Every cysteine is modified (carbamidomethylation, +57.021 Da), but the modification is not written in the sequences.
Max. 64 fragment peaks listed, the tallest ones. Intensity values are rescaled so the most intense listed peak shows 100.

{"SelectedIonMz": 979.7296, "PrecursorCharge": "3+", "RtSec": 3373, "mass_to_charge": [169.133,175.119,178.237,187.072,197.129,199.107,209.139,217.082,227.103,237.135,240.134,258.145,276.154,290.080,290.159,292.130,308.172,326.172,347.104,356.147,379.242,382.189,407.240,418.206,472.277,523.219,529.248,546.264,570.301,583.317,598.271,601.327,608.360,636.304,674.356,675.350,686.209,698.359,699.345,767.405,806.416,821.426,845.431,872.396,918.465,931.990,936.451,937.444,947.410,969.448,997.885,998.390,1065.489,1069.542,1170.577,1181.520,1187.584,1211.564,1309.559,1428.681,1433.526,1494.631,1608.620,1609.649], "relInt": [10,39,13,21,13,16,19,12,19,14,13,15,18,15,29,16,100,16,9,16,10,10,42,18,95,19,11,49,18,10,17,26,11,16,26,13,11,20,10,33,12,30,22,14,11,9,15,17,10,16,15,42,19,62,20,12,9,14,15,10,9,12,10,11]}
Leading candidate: GIHVYQFPECDS(ph)DEDEDFKQQDR
P(correct): 99%
Mods: phosphorylation on S12
Elemental formula: C121H174N33O49PS
Error: +2.5 ppm
Backbone bonds with an ion: 13 of 22
Precursor neutral mass: 2936.167 Da
Specificity: one end was not made by the enzyme
Annotated peaks: {"308.172": "b(3)", "546.264": "y(4)", "407.240": "b(4)", "175.119": "y(1)", "821.426": "y(6)", "290.159": "b(3)-H2O", "674.356": "y(5)", "845.431": "b(7)", "698.359": "b(6)", "1065.489": "y(8)", "418.206": "y(3)", "570.301": "b(5)", "936.451": "y(7)", "997.885": "y(16)-H3PO4^2", "1309.559": "y(10)", "1608.620": "y(13)-H3PO4", "379.242": "a(4)"}

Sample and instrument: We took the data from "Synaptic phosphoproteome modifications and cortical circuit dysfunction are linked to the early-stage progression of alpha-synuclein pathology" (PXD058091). Source organism: Mus musculus. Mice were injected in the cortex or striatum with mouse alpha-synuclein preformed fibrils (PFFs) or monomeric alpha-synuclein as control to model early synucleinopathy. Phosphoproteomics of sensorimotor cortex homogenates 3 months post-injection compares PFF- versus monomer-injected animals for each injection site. Recorded for this sample: strain: C57; material: sensorimotor cortex homogenate; treatment: alpha-synuclein preformed fibrils; time: 3 months post-injection; extract: phosphopeptide enrichment (PolyMAC). The proteins underwent trypsin digestion. Run on Orbitrap Fusion Lumos, fragmented with HCD.